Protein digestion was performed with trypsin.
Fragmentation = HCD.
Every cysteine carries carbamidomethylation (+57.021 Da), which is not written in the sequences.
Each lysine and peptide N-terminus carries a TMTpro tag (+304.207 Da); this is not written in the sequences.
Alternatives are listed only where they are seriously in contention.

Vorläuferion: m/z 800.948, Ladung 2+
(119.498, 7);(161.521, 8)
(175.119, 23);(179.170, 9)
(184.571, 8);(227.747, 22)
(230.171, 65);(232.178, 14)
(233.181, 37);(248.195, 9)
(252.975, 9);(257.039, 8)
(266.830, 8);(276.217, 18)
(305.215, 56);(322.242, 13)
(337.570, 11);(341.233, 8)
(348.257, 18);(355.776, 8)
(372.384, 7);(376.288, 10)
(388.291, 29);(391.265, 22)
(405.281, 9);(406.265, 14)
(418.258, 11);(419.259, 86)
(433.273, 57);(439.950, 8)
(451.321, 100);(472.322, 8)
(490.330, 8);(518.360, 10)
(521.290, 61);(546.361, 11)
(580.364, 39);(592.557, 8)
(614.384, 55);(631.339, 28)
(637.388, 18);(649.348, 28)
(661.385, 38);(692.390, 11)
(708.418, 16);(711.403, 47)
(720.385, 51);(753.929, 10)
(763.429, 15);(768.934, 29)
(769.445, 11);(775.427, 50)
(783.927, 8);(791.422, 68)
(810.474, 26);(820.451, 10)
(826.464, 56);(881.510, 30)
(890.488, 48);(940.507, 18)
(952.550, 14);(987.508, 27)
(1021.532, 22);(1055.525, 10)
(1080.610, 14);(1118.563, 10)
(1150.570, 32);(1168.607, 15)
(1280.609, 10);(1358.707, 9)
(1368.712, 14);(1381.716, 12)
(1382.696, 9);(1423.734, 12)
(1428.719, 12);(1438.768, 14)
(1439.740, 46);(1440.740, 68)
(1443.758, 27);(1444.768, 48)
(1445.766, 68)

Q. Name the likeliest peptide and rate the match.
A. TDQAAVMEK [99%]

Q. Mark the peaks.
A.
ion	m/z
y1	451.32
b5	791.42
b2	521.29
whole tag	305.22
b4	720.39
b6	890.49
y3	711.40
y2	580.36
b8	1150.57
y5	881.51
b3	649.35
b3-18	631.34
y4	810.47
b7	1021.53
a5	763.43
y7	1080.61
y6	952.55
b1	406.27
a4	692.39

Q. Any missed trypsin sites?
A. There are none.

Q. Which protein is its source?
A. Inactive tyrosine-protein kinase PEAK1 (PEAK1, Q9H792), residues 1009 to 1017.

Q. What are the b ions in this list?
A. b1, b2, b3, b4, b5, b6, b7 and b8.